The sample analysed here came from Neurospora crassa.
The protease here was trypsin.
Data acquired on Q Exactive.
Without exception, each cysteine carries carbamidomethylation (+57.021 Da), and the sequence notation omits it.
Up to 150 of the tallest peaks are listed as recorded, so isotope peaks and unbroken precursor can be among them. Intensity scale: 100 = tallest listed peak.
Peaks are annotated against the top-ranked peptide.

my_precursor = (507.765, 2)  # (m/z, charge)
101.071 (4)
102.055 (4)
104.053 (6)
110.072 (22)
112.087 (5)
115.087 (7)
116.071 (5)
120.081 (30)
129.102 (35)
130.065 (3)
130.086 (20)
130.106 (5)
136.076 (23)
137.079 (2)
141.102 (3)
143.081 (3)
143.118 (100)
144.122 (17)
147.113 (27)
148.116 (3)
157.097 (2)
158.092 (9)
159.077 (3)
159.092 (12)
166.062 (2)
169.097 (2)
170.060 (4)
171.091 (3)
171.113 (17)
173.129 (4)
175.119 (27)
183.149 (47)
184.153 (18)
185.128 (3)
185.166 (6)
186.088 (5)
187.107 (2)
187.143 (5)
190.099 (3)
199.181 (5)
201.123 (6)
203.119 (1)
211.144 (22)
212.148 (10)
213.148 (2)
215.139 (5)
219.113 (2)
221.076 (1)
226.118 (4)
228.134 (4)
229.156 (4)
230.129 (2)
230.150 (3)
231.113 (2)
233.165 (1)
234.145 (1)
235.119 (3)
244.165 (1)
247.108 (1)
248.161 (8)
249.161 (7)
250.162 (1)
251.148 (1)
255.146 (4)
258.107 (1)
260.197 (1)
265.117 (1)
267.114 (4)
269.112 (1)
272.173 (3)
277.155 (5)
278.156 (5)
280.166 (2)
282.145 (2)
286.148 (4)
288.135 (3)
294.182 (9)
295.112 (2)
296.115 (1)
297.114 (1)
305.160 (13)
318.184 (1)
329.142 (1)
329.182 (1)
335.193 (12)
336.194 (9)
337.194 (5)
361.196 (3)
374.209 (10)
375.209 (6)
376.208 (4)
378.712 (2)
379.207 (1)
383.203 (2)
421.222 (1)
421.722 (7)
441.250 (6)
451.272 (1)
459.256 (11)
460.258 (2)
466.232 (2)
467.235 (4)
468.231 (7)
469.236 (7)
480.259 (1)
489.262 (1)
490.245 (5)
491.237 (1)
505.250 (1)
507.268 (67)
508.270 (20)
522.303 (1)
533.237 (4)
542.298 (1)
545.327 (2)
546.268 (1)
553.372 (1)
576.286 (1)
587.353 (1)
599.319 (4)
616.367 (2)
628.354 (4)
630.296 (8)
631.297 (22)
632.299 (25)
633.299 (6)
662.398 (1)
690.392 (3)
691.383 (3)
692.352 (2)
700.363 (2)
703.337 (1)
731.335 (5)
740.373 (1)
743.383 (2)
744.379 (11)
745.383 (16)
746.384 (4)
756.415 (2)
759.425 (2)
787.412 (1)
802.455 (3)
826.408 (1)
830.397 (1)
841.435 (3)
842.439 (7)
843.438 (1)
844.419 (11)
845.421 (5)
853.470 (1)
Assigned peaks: 120.081 = immonium F, 129.102 = y1-H2O, 130.086 = y1-NH3, 130.106 = y1-H2O M+1, 143.118 = a2, 144.122 = a2 M+1, 147.113 = y1, 148.116 = y1 M+1, 171.113 = b2, 228.134 = b3, 277.155 = y2-NH3, 294.182 = y2, 441.250 = y3, 542.298 = y4, 599.319 = y5, 700.363 = y6, 703.337 = b8-H2O, 826.408 = y8-H2O, 844.419 = y8, 845.421 = y8 M+1
Proposed peptide: GIGSTGTFFK (0.99)
PTMs: none
Calculated monoisotopic mass: 1013.5182 Da
Bonds covered: 8 of 9
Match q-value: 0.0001
Measured neutral mass: 1013.515 Da